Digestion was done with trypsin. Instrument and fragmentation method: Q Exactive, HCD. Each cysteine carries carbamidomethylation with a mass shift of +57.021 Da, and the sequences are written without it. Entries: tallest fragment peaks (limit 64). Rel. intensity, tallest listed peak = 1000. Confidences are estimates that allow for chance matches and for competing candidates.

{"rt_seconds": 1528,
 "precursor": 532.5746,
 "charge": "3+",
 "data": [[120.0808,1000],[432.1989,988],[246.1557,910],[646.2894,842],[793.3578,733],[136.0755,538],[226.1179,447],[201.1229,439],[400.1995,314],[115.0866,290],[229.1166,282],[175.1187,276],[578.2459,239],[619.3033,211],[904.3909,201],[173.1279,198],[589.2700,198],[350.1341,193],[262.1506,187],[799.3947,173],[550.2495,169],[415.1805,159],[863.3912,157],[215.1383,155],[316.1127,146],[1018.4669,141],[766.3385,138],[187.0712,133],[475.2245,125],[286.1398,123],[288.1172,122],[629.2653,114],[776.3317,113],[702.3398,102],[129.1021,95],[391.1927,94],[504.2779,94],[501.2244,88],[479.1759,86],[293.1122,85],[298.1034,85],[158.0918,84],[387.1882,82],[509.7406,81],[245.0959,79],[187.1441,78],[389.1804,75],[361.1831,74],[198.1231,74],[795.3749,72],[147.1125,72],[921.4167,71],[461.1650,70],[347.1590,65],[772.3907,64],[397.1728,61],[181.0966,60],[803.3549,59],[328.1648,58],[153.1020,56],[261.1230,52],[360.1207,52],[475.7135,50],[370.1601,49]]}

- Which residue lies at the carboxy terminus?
  Arginine, symbol R.

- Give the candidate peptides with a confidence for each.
  - VEGEYPQFGNNDAR (confidence 0.99)

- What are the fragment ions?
  120.0808 F immonium, 136.0755 Y immonium, 158.0918 y1-NH3, 175.1187 y1, 181.0966 y3^2, 187.0712 int(EG), 198.1231 int(PQ-CO), 201.1229 a2, 226.1179 int(PQ), 229.1166 b2, 246.1557 y2, 261.1230 int(YP), 286.1398 b3, 293.1122 int(EY), 298.1034 int(EGE-H2O), 316.1127 int(EGE), 350.1341 int(GEY), 361.1831 y3, 387.1882 a4, 389.1804 int(YPQ), 397.1728 b4-H2O, 415.1805 b4, 475.2245 y4, 479.1759 int(EGEY), 501.2244 y9-NH3^2, 509.7406 y9^2, 550.2495 a5, 578.2459 b5, 589.2700 y5, 629.2653 y6-NH3, 646.2894 y6, 776.3317 y7-NH3, 793.3578 y7, 803.3549 b7, 904.3909 y8-NH3, 921.4167 y8, 1018.4669 y9

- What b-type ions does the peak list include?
  b2, b3, b4, b5 and b7.

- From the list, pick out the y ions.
  y1, y2, y3, y4, y5, y6, y7, y8 and y9.

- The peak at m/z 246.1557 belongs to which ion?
  You are looking at y2 at m/z 246.1557, which corresponds to the last 2 residues (AR), charge 1+.